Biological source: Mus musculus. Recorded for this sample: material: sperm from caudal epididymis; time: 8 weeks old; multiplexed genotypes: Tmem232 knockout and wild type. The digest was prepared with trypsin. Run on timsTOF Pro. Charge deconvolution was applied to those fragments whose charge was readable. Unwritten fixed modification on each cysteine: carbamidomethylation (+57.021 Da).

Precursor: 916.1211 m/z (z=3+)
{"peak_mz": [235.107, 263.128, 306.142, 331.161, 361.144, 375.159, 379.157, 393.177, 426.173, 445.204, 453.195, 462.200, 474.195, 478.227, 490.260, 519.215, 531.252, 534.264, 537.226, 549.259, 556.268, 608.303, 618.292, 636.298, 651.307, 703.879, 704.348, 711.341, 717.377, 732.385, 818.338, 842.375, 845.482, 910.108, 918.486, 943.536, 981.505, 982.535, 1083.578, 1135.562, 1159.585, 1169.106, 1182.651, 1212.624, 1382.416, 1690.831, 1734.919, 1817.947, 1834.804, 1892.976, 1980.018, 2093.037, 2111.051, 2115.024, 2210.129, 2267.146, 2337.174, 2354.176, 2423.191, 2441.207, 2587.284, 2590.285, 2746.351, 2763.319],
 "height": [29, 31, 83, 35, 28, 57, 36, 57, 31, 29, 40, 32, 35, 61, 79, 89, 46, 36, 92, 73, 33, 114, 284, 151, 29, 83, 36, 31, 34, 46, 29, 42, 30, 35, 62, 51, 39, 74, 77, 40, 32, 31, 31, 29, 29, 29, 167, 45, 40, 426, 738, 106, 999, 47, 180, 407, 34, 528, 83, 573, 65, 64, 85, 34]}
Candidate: SAFSSGVMSGTGSALHSVTHLLESVER
Conf.: 0.99
Modified residues: none; Elemental formula: C116H188N34O41S; Calculated monoisotopic mass: 2745.3392 Da; Share of listed intensity explained: 84%; Backbone bonds with an ion: 16 of 26; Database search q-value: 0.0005; Species: Mus musculus; Order not shown by the fragments: S1-F3, G12-L15, H16-S17, L22-E23, S24-R27
Peak assignments: {"internal FS": 235.107, "b3+": 306.142, "internal SSGV": 331.161, "b4-H2O+": 375.159, "b4+": 393.177, "b5-H2O+": 462.200, "y4+": 490.260, "b6-H2O+": 519.215, "b6+": 537.226, "a7+": 608.303, "b7-H2O+": 618.292, "b7+": 636.298, "y12++": 703.879, "y6+": 732.385, "y7+": 845.482, "precursor-H2O+++": 910.108, "y17++": 918.486, "y19-H2O++": 981.505, "y8+": 982.535, "y9+": 1083.578, "y10+": 1182.651, "y16+": 1734.919, "y17-H2O+": 1817.947, "y18+": 1892.976, "y19+": 1980.018, "y20-H2O+": 2093.037, "y20+": 2111.051, "y21+": 2210.129, "y22+": 2267.146, "y23-NH3+": 2337.174, "y23+": 2354.176, "y24-H2O+": 2423.191, "y24+": 2441.207, "precursor+": 2746.351}